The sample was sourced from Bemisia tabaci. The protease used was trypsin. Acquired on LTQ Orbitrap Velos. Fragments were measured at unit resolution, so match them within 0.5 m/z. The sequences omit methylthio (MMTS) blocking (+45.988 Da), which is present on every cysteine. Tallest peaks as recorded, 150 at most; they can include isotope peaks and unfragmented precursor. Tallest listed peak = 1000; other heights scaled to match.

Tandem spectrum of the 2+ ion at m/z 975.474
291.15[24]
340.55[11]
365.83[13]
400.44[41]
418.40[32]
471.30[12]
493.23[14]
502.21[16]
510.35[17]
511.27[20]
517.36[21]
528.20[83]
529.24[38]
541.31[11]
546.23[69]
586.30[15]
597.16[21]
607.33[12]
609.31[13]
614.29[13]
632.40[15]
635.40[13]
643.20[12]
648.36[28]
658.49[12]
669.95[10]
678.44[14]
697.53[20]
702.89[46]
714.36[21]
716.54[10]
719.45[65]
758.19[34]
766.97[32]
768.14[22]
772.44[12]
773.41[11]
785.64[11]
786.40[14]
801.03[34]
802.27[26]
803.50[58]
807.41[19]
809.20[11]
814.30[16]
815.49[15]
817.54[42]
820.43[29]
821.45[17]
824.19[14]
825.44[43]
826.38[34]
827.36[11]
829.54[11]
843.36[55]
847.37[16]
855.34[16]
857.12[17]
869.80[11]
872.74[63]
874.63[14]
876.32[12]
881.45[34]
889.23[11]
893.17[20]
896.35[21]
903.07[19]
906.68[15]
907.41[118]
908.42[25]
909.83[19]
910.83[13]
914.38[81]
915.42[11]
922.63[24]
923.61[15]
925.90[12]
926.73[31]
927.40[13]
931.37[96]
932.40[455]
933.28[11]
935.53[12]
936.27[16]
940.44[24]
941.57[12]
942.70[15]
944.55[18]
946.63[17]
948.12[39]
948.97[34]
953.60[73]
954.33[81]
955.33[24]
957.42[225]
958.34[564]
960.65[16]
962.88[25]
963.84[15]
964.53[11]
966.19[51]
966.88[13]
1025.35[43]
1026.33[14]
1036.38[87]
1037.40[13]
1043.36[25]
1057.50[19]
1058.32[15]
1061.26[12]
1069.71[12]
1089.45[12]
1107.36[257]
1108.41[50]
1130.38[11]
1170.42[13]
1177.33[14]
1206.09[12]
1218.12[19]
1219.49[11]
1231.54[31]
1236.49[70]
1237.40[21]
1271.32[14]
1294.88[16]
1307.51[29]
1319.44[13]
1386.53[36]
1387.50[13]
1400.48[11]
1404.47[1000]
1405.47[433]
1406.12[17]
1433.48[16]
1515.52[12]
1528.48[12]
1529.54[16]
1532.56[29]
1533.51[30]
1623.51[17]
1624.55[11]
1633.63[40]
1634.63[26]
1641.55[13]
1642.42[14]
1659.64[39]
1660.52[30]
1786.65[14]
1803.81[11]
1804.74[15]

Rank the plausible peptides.
1. STQTQPAEAESTSDLIGSK, very high

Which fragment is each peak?
y3 291.15
y5 517.36
y7 719.45
y8 820.43
y9 907.41
y10 1036.38
y11 1107.36
y12 1236.49
y13 1307.51
y14 1404.47
y14²⁺ 702.89
y15 1532.56
y15²⁺ 766.97
y16 1633.63
y16²⁺ 817.54
y17²⁺ 881.45
y18²⁺ 932.40
b5 546.23
b7 714.36
b8 843.36
b9 914.38
b10 1043.36
b12 1231.54
b16 1659.64
y14-H2O 1386.53
b5-H2O 528.20
b8-H2O 825.44
b9-H2O 896.35
b10-H2O 1025.35
y8 isotope 821.45
y9 isotope 908.42
b9 isotope 915.42
y10 isotope 1037.40
y11 isotope 1108.41
y12 isotope 1237.40
y14-H2O isotope 1387.50
y14 isotope 1405.47
y15 isotope 1533.51
y16 isotope 1634.63
b16 isotope 1660.52

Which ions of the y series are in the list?
y3, y5, y7, y8, y9, y10, y11, y12, y13, y14, y15, y16, y17 and y18.